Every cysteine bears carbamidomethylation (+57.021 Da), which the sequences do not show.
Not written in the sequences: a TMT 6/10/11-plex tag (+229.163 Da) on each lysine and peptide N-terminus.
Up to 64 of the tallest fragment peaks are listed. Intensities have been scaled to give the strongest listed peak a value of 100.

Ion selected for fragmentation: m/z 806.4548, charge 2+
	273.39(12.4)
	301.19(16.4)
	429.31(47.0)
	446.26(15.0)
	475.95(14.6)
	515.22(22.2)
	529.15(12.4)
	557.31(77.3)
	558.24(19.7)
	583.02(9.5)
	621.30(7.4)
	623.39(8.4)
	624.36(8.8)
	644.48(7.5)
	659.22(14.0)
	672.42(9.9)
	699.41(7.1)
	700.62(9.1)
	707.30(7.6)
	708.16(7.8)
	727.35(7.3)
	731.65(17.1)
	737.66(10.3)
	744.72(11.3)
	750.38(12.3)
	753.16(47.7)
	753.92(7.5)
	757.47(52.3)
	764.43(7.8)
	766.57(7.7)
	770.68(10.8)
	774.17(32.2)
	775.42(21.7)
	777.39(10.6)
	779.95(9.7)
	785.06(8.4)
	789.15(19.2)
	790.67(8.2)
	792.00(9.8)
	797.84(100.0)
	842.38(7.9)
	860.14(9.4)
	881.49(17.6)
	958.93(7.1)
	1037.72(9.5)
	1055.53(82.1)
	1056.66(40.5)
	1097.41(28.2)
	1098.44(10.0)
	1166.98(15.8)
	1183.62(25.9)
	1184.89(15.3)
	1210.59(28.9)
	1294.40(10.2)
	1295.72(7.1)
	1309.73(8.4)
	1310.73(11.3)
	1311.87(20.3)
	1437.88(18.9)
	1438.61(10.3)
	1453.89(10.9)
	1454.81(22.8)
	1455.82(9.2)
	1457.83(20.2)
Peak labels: 515.22 is y4; 644.48 is y5 +E; 1055.53 is y9; 1183.62 is y10 +Q; 1311.87 is y11 +Q; 301.19 is b1 +A; 429.31 is b2 +Q; 557.31 is b3 +Q; 753.16 is b5 +PV; 881.49 is b6 +Q; 1097.41 is b8 +SE; 1210.59 is b9 +L; 1309.73 is b10 +V; 1437.88 is b11 +Q; 842.38 is y7-NH3; 273.39 is a1; 529.15 is a3; 797.84 is parent-H2O^2; 558.24 is b3 isotope; 1056.66 is y9 isotope; 1098.44 is b8 isotope
Possible sequences:
* AQQPVQSELVQR (prob. 0.99)
Molecular formula: C66[13C]4H119N20[15N]O22; Monoisotopic mass: 1610.8943 Da; Cleavage: one end was not made by the enzyme

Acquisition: The specimen is from Homo sapiens. Recorded for this sample: material: cells (streptavidin-enriched proximity-labeled proteins); genotype: doxycycline-inducible AT1R-APEX overexpression; extract: biotin-streptavidin enrichment; method: TMT multiplexed labeling, Orbitrap. Enzymatic digestion was performed using trypsin. The technique used to fragment the peptides was CID. Fragments were measured at unit resolution, so match them within 0.5 m/z.